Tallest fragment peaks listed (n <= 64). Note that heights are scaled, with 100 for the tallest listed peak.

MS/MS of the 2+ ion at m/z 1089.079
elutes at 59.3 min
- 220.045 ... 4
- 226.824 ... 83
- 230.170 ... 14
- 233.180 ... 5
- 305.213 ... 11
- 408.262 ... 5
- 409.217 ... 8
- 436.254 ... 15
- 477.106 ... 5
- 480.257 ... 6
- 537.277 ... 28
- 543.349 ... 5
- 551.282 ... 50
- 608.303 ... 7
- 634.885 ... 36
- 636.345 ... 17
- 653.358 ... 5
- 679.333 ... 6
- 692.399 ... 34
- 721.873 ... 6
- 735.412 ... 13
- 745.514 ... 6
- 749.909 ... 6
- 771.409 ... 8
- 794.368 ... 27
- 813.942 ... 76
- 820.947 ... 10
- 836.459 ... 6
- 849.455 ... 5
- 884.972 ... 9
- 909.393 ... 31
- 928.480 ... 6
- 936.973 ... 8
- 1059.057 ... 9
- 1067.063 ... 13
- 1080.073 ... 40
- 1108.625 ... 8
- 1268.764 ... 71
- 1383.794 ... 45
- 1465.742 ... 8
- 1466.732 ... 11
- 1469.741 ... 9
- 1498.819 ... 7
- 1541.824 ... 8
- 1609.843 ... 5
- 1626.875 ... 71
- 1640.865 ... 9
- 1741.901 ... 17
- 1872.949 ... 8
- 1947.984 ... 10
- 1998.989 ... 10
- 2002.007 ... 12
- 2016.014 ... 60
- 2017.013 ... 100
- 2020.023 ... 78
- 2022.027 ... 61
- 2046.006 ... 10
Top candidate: (+304.21)-MDGADDK(+304.21)TVVGASFR
Assignment confidence: very high
Molecular formula: C81[13C]14H155N21[15N]4O30S; Calculated mass: 2176.1443 Da; Intensity explained: 56%; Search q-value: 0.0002; Protein's organism: Bdellovibrio bacteriovorus; Stretches of unproven order: F14-R15
Peaks accounted for: 305.21 [cleaved tag], 408.26 [a1], 409.22 [y3], 436.25 [b1], 480.26 [y4], 537.28 [y5], 551.28 [b2], 608.30 [b3], 634.89 [y9²⁺], 636.35 [y6], 679.33 [b4], 692.40 [y10²⁺], 721.87 [b8²⁺], 735.41 [y7], 749.91 [y11²⁺], 771.41 [b9²⁺], 794.37 [b5], 813.94 [y13²⁺], 820.95 [b10²⁺], 836.46 [y8], 849.46 [b11²⁺], 884.97 [b12²⁺], 909.39 [b6], 928.48 [b13²⁺], 1080.07 [prec-H2O²⁺], 1268.76 [y9], 1383.79 [y10], 1498.82 [y11], 1541.82 [b9], 1609.84 [y13-NH3], 1626.88 [y13], 1640.87 [b10], 1741.90 [y14]

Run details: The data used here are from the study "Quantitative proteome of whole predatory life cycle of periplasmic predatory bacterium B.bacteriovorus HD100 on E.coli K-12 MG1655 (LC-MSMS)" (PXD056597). Biological source: Bdellovibrio bacteriovorus HD100. Sample details: strain: HD100 and K-12 MG1655; material: cell pellet; genotype: wild type; medium: Ca/HEPES buffer. The digestion used trypsin. Measurements were performed with Orbitrap Fusion Lumos as the instrument.